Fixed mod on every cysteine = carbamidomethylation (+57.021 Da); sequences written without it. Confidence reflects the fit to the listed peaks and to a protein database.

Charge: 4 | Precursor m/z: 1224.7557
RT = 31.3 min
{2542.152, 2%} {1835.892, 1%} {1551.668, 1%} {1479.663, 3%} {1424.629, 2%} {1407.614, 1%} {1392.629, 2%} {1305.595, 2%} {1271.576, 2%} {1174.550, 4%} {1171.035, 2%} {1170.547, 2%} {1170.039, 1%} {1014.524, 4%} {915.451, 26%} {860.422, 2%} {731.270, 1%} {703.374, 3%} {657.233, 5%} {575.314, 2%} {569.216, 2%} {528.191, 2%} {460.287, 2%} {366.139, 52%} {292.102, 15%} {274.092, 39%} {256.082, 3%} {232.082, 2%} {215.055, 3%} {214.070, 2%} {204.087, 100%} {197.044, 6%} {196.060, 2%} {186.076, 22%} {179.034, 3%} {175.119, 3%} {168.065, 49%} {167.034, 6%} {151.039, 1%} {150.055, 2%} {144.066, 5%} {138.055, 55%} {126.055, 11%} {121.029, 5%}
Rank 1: GLTFQQNASSMCVPDQDTAIR with an N-glycan of about 2556 Da, composition not settled, taking the precursor as the M+1 isotope peak
Conf.: 90%
Neutral mass: 4894.994 Da
Peak assignments: {"y1": 175.119, "y4": 460.287, "y5": 575.314, "y6": 703.374, "y8": 915.451, "y9": 1014.524, "y10": 1174.550, "y11": 1305.595, "y12": 1392.629, "y13": 1479.663, "b8": 860.422, "b13": 1424.629, "b13-NH3": 1407.614, "oxonium HexNAc fragment": 138.055, "oxonium HexNAc fragment": 144.066, "oxonium HexNAc-2H2O": 168.065, "oxonium HexNAc-H2O": 186.076, "oxonium HexNAc": 204.087, "oxonium HexHexNAc": 366.139, "oxonium Hex2HexNAc": 528.191, "Y0++": 1170.039, "Y1++": 1271.576, "Y1": 2542.152, "Y0++ 13C": 1170.547}

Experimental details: This one is from Homo sapiens. Conditions of this sample: material: serum; clinical group: HLA-conferred type 1 diabetes risk; time: time of delivery. The digestion used trypsin. Fragmentation: HCD; instrument: Q Exactive HF.